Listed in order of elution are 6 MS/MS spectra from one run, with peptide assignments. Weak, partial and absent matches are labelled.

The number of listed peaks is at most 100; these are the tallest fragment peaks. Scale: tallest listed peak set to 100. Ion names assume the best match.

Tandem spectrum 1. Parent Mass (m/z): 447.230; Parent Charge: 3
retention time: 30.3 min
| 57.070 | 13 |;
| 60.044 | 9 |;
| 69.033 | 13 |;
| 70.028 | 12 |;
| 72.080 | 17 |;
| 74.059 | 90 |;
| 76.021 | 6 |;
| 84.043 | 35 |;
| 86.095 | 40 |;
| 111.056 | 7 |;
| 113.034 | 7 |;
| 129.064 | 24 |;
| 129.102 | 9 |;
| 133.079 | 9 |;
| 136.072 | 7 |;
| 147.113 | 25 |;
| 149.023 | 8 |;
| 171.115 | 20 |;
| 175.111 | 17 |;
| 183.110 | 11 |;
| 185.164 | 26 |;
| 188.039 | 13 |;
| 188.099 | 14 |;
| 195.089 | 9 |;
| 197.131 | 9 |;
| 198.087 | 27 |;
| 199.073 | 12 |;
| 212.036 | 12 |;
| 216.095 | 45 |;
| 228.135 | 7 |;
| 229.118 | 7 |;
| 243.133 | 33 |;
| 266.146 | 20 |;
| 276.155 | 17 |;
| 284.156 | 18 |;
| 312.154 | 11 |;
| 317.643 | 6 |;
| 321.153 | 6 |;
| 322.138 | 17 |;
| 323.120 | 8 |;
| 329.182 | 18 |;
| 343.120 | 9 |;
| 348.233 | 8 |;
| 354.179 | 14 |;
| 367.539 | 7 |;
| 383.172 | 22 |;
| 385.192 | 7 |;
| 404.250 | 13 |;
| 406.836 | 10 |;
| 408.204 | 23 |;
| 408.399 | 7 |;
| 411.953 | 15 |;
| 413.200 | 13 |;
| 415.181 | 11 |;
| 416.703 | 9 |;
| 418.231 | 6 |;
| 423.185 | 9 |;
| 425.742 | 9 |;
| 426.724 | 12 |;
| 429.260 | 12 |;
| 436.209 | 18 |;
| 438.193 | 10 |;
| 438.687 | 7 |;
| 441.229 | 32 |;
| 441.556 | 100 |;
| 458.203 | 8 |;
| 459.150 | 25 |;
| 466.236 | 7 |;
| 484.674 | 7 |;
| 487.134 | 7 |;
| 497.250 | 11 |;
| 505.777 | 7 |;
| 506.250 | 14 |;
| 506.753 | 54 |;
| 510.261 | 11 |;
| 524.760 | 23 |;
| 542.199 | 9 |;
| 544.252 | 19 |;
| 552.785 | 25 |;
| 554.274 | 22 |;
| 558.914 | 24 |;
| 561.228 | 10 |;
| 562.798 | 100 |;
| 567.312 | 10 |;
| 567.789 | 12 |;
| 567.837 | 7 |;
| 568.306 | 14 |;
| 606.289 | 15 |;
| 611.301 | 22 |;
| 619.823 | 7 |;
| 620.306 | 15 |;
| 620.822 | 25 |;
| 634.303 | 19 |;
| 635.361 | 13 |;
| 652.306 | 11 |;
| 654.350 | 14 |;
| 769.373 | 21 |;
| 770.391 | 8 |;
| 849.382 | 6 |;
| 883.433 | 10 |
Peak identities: -
Interpretation: unknown
Neutral mass: 1338.668 Da

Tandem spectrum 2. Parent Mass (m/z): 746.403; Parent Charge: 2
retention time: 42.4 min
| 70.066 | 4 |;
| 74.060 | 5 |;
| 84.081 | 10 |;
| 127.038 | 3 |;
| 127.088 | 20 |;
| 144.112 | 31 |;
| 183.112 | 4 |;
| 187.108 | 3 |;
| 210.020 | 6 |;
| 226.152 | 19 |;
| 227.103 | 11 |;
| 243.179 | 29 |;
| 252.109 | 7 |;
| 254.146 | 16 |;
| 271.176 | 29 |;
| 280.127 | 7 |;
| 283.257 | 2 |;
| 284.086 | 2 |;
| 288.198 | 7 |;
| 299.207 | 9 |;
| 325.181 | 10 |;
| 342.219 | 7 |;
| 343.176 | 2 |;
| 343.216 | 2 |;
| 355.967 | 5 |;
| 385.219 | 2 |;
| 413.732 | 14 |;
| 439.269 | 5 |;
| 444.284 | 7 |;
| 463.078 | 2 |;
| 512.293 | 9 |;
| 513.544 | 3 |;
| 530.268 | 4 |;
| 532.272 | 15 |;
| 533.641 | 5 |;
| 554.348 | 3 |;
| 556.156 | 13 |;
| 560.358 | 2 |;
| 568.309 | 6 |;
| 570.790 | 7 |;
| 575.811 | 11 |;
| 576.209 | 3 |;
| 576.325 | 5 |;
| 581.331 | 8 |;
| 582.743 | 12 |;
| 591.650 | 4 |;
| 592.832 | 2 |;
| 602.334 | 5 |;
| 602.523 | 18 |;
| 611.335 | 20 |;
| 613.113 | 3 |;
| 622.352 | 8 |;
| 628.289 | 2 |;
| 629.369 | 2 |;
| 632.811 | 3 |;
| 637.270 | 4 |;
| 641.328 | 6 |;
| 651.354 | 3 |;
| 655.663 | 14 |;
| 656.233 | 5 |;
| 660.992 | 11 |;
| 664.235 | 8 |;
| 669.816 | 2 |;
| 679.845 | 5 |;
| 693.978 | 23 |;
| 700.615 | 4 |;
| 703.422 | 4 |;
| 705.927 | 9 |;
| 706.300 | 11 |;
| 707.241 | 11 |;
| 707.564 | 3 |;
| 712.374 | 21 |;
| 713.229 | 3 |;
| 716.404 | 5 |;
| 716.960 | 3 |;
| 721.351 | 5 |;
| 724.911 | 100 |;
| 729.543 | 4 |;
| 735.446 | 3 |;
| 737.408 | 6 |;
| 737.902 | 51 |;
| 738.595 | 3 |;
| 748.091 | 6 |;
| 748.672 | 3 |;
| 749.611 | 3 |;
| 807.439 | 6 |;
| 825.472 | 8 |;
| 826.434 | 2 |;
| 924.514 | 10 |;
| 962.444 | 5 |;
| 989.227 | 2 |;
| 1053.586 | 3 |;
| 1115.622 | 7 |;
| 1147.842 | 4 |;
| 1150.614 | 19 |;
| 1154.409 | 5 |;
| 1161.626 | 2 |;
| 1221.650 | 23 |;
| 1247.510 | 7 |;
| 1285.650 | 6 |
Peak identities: -
Interpretation: no peptide assigned
Neutral mass: 1490.791 Da

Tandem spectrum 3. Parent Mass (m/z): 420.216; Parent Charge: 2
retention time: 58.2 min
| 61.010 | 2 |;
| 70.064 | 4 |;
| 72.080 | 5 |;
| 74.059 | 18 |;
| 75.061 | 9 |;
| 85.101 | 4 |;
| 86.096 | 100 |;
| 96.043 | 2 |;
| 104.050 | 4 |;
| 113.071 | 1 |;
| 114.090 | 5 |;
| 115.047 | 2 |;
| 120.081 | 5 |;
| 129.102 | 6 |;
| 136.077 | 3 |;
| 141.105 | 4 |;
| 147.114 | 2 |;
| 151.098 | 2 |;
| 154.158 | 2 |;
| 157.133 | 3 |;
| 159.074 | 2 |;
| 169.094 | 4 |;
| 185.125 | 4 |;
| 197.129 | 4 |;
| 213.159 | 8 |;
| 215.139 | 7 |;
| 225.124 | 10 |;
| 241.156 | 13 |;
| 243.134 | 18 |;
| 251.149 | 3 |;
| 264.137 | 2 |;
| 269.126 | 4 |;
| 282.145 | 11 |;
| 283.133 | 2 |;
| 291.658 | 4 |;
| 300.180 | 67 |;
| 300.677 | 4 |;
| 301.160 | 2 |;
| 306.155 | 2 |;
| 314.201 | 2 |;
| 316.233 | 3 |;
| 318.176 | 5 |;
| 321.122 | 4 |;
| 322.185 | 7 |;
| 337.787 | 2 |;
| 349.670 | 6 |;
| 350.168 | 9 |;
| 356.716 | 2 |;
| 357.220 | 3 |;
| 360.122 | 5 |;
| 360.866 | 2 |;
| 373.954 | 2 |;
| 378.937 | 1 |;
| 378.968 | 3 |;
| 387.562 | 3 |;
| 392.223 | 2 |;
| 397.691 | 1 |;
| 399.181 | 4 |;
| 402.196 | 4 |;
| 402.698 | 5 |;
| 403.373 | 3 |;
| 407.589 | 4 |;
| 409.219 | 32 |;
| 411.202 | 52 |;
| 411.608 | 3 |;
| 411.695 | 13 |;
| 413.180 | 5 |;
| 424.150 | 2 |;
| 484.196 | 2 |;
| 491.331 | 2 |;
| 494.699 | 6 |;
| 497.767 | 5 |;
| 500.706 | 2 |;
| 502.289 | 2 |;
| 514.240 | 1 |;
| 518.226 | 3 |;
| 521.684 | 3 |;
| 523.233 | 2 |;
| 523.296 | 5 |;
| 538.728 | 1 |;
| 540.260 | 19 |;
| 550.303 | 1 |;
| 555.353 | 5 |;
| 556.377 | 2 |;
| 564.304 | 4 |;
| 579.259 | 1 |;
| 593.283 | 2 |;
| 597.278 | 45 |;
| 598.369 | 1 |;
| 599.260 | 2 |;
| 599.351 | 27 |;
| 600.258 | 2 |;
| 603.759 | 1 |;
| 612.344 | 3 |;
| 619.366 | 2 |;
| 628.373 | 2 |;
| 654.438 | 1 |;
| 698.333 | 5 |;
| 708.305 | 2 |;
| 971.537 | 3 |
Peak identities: -
Interpretation: no peptide assigned
Neutral mass: 838.417 Da

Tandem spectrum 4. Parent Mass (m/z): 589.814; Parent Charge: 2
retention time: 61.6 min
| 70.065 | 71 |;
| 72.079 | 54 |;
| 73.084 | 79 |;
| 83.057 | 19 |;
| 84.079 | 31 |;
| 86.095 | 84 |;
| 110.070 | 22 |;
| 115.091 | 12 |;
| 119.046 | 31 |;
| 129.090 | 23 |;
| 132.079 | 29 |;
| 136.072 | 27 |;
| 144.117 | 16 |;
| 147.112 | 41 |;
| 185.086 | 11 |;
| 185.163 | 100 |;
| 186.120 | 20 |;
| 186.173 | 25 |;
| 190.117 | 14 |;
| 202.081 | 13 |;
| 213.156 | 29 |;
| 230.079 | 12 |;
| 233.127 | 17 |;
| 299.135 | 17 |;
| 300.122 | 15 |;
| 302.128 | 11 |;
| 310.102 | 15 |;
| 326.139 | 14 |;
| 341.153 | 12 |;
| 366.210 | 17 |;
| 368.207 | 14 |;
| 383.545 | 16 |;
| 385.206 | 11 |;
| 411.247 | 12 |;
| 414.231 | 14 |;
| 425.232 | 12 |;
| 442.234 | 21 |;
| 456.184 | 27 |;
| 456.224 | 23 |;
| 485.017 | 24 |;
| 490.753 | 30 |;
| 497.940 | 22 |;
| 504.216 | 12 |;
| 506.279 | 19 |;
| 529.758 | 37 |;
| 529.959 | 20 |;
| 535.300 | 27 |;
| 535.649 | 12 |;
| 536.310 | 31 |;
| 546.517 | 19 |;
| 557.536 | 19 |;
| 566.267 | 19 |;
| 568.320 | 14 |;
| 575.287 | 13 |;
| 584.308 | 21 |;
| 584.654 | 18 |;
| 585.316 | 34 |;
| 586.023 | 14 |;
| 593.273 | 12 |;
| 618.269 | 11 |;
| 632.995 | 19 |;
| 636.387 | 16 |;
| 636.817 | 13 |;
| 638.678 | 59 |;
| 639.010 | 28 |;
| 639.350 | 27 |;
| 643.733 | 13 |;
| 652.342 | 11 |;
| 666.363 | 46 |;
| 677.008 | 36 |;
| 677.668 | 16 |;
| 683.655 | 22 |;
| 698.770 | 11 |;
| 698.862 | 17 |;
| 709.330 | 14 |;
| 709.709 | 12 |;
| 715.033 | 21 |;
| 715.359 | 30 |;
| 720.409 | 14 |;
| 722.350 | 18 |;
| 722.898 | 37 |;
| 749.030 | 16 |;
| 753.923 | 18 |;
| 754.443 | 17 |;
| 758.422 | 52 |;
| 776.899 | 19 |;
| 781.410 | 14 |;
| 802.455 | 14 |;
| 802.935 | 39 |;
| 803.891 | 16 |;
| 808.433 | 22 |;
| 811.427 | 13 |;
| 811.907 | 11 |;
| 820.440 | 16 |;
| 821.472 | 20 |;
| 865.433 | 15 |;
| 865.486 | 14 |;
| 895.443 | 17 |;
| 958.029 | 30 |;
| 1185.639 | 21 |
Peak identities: -
Interpretation: not identified
Neutral mass: 1177.613 Da

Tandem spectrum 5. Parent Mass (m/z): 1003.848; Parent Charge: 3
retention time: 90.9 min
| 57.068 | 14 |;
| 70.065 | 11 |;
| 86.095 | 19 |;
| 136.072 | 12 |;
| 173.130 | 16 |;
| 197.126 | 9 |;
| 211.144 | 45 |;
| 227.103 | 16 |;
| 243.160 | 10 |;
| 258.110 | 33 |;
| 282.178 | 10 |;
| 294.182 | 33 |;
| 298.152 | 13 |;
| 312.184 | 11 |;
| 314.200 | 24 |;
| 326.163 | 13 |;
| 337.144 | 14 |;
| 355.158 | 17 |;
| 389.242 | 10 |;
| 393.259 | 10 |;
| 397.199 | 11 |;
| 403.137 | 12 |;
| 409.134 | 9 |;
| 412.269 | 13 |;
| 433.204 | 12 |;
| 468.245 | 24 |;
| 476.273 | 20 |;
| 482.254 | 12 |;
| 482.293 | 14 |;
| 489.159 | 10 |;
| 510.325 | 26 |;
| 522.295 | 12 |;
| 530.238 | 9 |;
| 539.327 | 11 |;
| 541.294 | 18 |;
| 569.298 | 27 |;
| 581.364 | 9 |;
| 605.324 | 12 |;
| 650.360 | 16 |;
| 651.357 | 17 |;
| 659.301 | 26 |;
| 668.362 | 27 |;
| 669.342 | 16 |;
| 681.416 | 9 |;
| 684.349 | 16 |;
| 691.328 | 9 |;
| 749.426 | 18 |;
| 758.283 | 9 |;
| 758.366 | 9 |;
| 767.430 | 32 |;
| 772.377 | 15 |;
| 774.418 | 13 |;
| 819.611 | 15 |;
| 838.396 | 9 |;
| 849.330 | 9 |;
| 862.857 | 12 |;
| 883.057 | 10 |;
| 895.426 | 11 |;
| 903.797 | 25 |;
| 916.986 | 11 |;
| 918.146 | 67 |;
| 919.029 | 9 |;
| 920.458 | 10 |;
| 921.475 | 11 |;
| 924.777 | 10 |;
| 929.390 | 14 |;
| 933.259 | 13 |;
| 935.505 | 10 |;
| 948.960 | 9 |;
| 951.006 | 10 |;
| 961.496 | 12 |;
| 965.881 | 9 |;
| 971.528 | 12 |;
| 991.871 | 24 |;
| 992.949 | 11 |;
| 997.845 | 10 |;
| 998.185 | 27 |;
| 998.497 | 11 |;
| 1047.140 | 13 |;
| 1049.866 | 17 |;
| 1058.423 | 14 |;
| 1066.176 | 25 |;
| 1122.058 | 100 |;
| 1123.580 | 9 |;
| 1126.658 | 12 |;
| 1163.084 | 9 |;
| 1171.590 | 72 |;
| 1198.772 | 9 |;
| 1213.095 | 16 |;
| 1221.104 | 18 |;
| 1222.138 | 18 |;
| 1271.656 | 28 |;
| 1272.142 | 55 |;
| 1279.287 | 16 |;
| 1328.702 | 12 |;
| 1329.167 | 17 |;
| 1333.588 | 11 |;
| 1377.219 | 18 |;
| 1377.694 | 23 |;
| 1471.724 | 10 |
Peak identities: -
Interpretation: unidentified
Neutral mass: 3008.522 Da

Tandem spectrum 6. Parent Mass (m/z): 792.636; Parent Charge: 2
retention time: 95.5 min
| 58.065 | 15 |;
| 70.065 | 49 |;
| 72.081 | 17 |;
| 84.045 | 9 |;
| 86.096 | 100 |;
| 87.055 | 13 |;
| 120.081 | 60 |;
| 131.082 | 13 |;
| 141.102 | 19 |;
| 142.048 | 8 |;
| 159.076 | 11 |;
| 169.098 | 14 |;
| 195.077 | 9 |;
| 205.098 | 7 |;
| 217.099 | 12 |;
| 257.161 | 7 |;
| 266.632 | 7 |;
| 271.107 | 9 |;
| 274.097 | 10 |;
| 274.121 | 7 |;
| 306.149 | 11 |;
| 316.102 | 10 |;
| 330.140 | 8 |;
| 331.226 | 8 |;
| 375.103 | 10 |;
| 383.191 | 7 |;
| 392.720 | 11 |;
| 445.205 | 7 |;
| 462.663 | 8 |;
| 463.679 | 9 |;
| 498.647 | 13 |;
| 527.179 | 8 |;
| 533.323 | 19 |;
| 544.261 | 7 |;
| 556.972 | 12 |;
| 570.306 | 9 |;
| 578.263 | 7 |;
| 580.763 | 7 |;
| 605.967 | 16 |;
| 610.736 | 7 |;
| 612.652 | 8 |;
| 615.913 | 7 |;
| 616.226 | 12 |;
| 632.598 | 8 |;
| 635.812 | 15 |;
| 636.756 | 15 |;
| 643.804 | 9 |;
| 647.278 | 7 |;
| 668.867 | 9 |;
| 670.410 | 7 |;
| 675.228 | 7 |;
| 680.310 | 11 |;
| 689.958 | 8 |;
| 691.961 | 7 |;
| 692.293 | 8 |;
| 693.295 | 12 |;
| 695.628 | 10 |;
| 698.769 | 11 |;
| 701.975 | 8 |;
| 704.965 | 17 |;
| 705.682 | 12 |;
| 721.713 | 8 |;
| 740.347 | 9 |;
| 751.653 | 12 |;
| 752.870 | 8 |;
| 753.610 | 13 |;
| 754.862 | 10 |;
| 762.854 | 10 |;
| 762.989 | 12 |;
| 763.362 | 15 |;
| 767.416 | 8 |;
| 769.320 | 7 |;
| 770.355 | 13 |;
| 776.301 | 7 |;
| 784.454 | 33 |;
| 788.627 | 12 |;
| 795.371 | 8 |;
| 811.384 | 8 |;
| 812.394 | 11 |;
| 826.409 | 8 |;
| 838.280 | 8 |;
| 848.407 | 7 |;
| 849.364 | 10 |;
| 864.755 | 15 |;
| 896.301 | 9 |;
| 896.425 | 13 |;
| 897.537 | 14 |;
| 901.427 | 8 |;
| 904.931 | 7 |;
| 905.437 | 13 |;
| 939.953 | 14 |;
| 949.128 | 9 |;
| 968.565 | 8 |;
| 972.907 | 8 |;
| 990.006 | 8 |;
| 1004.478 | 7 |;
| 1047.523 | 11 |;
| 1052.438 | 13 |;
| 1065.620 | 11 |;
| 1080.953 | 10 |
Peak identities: -
Interpretation: no reliable match
Neutral mass: 1583.257 Da

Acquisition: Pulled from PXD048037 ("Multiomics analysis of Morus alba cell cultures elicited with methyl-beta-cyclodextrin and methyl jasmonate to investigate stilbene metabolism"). The specimen is from Morus alba. Conditions of this sample: material: suspension culture cells; extract: total protein, phenol extraction, tryptic digest. For digestion, trypsin was used. MS/MS on 6550 iFunnel Q-TOF LC/MS, fragmentation by CID.